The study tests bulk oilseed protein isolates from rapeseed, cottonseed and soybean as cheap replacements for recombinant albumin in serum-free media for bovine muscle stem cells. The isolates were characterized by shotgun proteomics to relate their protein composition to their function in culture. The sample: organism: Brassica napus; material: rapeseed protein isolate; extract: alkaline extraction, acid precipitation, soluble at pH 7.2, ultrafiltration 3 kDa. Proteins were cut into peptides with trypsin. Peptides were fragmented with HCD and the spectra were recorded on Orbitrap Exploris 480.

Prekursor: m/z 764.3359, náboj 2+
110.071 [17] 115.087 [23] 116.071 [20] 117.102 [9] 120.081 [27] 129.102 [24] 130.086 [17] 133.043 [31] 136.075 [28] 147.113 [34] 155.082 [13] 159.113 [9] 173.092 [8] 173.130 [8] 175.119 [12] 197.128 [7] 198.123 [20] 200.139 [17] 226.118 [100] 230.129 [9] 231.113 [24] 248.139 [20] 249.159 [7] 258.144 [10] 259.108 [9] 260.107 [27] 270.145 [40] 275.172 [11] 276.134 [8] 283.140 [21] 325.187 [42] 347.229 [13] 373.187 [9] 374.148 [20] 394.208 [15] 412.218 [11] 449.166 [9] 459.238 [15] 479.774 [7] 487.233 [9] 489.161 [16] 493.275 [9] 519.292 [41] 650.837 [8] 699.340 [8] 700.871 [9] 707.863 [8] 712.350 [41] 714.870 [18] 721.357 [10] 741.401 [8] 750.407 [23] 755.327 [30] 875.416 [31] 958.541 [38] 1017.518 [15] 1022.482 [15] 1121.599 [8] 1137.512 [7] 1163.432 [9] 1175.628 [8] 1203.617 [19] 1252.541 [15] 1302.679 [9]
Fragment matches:
y6: 712.35
y1: 147.11
y7: 875.42
precursor-H2O(2+): 755.33
imm Y: 136.08
imm F: 120.08
y1-H2O: 129.10
a2: 248.14
y1-NH3: 130.09
b4-NH3: 489.16
y8: 1022.48
y10: 1252.54
y3: 347.23
b9-H2O: 1163.43
b2-NH3: 259.11
b2: 276.13
y9: 1137.51
Candidates:
1. QFDDFYSYDTVK (near certain, 99%)
Molecular formula: C71H94N14O24; Error: +0.5 ppm